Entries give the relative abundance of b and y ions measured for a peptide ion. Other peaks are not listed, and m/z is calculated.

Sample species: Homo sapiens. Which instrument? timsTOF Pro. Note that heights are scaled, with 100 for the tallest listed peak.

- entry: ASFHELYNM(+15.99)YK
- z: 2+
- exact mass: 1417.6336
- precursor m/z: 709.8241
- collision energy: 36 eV
#m/z,rel. int.,label
310.176,100,y2
443.204,85,b4
457.212,47,y3
571.254,25,y4
572.246,54,b5
685.330,41,b6
734.318,22,y5
847.402,26,y6
976.444,61,y7

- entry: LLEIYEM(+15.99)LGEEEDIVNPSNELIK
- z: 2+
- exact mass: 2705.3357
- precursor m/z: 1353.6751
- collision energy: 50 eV
#m/z,rel. int.,label
356.218,68,b3
469.302,34,b4
502.324,40,y4
616.366,60,y5
703.398,26,y6
761.408,41,b6
800.451,100,y7
908.443,32,b7
914.494,18,y8
1013.563,54,y9
1336.634,9,b11

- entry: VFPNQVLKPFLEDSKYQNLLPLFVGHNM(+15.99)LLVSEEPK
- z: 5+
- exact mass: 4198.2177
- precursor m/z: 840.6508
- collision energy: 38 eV
#m/z,rel. int.,label
244.166,73,y2
247.144,66,b2
373.208,10,y3
502.251,24,y4
586.298,49,b5
588.302,100,y10 2+
589.283,55,y5
656.832,72,y11 2+
685.343,46,y12 2+
685.367,58,b6
688.351,33,y6
734.877,10,y13 2+
764.414,99,b13 2+
798.451,24,b7
801.435,19,y7
808.411,74,y14 2+
864.953,47,y15 2+
871.977,52,b15 2+
913.479,68,y16 2+
914.519,11,y8
926.546,26,b8
970.021,92,y17 2+
1017.538,56,b17 2+
1026.564,42,y18 2+
1061.555,50,y9
1131.102,23,b19 2+
1283.751,11,b11
1369.678,9,y12

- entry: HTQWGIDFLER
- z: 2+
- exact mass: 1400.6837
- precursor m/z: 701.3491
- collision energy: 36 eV
#m/z,rel. int.,label
239.114,65,b2
304.162,36,y2
367.172,73,b3
417.246,28,y3
553.252,30,b4
564.314,100,y4
610.273,41,b5
679.341,88,y5
723.357,8,b6
792.425,35,y6
838.384,39,b7
849.446,86,y7
985.453,43,b8
1035.526,57,y8
1098.537,43,b9
1163.584,49,y9
1264.632,63,y10

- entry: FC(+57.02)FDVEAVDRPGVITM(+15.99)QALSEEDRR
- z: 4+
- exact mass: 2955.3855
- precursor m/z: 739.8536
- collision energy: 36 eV
#m/z,rel. int.,label
308.106,96,b2
331.220,17,y2
455.175,26,b3
552.276,100,y9 2+
570.202,37,b4
625.793,54,y10 2+
669.270,19,b5
704.332,17,y5
732.859,54,y12 2+
791.364,7,y6
798.313,44,b6
803.390,40,b14 2+
859.431,39,y15 2+
904.448,37,y7
937.481,41,y16 2+
1044.529,30,y18 2+
1103.544,7,y9
1250.579,44,y10
1336.599,7,b11
1351.627,28,y11

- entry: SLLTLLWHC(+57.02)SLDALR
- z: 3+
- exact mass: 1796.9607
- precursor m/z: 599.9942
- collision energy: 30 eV
#m/z,rel. int.,label
359.240,100,y3
486.240,66,y8 2+
579.280,61,y9 2+
674.383,32,y6
692.364,43,y11 2+
742.888,69,y12 2+
799.430,77,y13 2+
834.414,19,y7
971.473,26,y8
1157.552,24,y9
1211.624,31,b10

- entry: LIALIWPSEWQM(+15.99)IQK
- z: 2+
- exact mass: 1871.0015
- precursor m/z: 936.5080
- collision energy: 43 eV
#m/z,rel. int.,label
227.175,29,b2
275.171,7,y2
298.213,59,b3
388.255,9,y3
411.297,100,b4
524.381,32,b5
535.291,12,y4
663.349,7,y5
710.460,42,b6
807.513,8,b7
849.429,11,y6
978.471,5,y7
1023.587,4,b9
1065.503,8,y8
1162.556,31,y9
1348.635,17,y10
1461.719,8,y11
1574.804,7,y12

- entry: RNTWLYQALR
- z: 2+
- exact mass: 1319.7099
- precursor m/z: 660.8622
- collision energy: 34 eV
#m/z,rel. int.,label
271.151,22,b2
288.203,37,y2
359.240,33,y3
372.199,54,b3
487.299,25,y4
558.278,51,b4
650.362,36,y5
671.362,72,b5
763.446,67,y6
834.426,41,b6
949.525,100,y7
962.484,20,b7
1033.521,56,b8
1050.573,7,y8
1146.605,24,b9
1164.616,15,y9

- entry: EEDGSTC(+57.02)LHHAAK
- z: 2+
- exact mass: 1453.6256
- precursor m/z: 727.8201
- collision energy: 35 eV
#m/z,rel. int.,label
426.246,36,y4
563.305,100,y5
937.467,39,y8
1024.499,36,y9
1029.394,44,b9
1081.521,65,y10
1196.548,15,y11
1308.527,23,b12

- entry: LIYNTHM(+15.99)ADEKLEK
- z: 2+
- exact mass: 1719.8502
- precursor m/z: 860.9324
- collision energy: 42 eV
#m/z,rel. int.,label
276.155,49,y2
389.239,93,y3
390.239,71,b3
517.334,37,y4
605.329,100,b5
646.377,24,y5
832.441,40,y7
979.477,49,y8
1075.488,41,b9
1116.535,53,y9
1331.626,20,y11
1332.625,44,b11
1574.752,13,b13

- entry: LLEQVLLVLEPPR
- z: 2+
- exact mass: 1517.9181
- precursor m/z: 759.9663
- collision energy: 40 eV
#m/z,rel. int.,label
227.175,38,b2
272.172,27,y2
356.218,27,b3
369.224,94,y3
484.277,49,b4
498.267,48,y4
583.345,56,b5
611.351,100,y5
696.429,15,b6
710.420,45,y6
809.513,23,b7
823.504,67,y7
908.582,41,b8
936.588,45,y8
1035.656,41,y9
1163.715,21,y10
1292.757,29,y11
1405.841,5,y12

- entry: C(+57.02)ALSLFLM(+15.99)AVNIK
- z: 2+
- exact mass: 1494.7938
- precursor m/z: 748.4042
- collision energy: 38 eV
#m/z,rel. int.,label
232.075,48,b2
345.159,100,b3
374.240,36,y3
432.191,98,b4
473.308,45,y4
544.345,55,y5
545.275,58,b5
691.381,43,y6
692.344,31,b6
804.465,42,y7
805.428,45,b7
951.533,60,y8
1064.617,21,y9
1151.649,42,y10
1264.733,38,y11

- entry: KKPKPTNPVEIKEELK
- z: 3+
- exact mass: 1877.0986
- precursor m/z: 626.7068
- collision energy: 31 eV
#m/z,rel. int.,label
257.197,23,b2
260.197,86,y2
354.250,61,b3
389.239,48,y3
397.748,78,b7 2+
482.345,42,b4
494.290,45,y8 2+
495.808,52,b9 2+
518.282,42,y4
542.816,77,y9 2+
560.330,68,b10 2+
616.872,60,b11 2+
646.377,52,y5
680.445,12,b6
698.888,44,y12 2+
759.461,42,y6
762.935,54,y13 2+
794.488,23,b7
809.962,100,b14 2+
811.462,55,y14 2+
866.504,42,b15 2+
875.509,61,y15 2+
888.504,48,y7
1084.625,12,y9
1396.768,11,y12

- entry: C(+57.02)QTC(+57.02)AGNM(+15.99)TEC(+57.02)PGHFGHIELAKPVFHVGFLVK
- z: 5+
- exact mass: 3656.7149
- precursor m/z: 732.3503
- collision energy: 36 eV
#m/z,rel. int.,label
282.181,66,y5 2+
289.096,54,b2
390.144,35,b3
400.245,83,y7 2+
473.779,72,y8 2+
523.313,42,y9 2+
550.175,46,b4
563.355,77,y5
571.840,100,y10 2+
621.212,29,b5
635.887,57,y11 2+
662.424,49,y6
671.406,86,y12 2+
792.276,54,b7
792.469,58,y14 2+
799.482,71,y7
939.312,30,b8
946.551,54,y8
1019.585,68,y18 2+
1142.672,66,y10